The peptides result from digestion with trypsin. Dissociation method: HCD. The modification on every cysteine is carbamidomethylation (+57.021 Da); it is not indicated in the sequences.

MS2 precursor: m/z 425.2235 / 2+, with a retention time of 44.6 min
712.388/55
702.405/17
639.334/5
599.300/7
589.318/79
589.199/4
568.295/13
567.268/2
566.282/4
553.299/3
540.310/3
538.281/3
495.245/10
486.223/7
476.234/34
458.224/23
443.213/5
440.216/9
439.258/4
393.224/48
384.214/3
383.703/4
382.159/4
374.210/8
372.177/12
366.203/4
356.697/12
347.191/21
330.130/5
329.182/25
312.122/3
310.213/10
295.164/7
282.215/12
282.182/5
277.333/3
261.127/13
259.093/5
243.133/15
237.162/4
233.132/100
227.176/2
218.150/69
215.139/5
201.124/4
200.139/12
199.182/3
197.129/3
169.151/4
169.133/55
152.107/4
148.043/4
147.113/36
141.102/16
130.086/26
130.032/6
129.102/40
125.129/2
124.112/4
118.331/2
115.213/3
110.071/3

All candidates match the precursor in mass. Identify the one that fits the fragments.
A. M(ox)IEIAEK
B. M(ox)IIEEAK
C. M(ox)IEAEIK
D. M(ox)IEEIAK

Candidate B. Matches (b and y ions) = 6 for A, 9 for B, 5 for C and 6 for D.

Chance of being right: 99%
Annotated peaks: [(129.10, "y1-H2O"), (130.09, "y1-NH3"), (147.11, "y1"), (197.13, "b2-CH4SO"), (199.18, "int. II-CO"), (200.14, "y2-H2O"), (201.12, "y2-NH3"), (215.14, "int. IE-CO"), (218.15, "y2"), (227.18, "int. II"), (233.13, "a2"), (243.13, "int. IE"), (259.09, "int. EE"), (261.13, "b2"), (295.16, "y5(2+)"), (310.21, "b3-CH4SO"), (329.18, "y3-H2O"), (330.13, "int. EEA"), (347.19, "y3"), (372.18, "int. IEE"), (374.21, "b3"), (393.22, "p-CH4SO(2+)"), (439.26, "b4-CH4SO"), (443.21, "int. IEEA"), (458.22, "y4-H2O"), (476.23, "y4"), (568.30, "b5-CH4SO"), (589.32, "y5"), (639.33, "b6-CH4SO"), (702.41, "y6")]